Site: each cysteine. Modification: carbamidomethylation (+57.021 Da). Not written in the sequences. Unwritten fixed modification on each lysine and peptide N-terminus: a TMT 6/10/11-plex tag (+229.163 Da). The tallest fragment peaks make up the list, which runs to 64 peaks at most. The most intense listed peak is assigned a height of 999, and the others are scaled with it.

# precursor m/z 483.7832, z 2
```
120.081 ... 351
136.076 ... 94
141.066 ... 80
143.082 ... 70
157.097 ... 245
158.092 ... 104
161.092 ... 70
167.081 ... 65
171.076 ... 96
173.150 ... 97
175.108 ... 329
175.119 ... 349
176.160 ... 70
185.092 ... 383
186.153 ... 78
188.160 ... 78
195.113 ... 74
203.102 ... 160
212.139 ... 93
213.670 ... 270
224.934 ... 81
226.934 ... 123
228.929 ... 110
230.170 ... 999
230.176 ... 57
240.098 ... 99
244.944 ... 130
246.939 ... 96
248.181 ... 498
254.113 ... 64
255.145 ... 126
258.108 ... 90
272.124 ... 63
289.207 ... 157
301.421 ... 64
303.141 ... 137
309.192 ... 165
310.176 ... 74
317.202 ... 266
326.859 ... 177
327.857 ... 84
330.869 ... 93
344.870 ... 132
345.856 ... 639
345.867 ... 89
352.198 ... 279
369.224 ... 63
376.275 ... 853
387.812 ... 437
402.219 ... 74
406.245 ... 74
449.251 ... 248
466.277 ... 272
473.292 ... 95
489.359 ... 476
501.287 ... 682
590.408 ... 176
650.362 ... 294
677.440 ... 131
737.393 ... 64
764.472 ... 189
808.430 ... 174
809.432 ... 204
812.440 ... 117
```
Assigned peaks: 175.119: y1 +R, 369.224: y3 +PP, 466.277: y4 +P, 650.362: y6 +PS, 317.202: b1 +S, 501.287: b3 +PS, 158.092: y1-NH3, 255.145: y2-NH3, 352.198: y3-NH3, 449.251: y4-NH3, 289.207: a1, 473.292: a3, 230.170: cleaved tag
Best match: SPSPPPR
Confidence in the match: 90%
Monoisotopic mass: 965.5497 Da; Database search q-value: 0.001; Neutral mass: 965.552 Da; Residues whose order the peaks leave open: P2-S3

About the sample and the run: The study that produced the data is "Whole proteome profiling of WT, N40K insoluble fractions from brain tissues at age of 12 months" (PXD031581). Origin (species): Mus musculus. Recorded for this sample: run type: fraction series; material: hippocampus; time: 12 months of age; extract: RIPA-insoluble fraction (8 M urea, 2% SDS); tmt mix: wild type and N40K transgenic; fraction: 28. Proteins were proteolysed with trypsin. How were the spectra acquired? On Q Exactive HF, using HCD.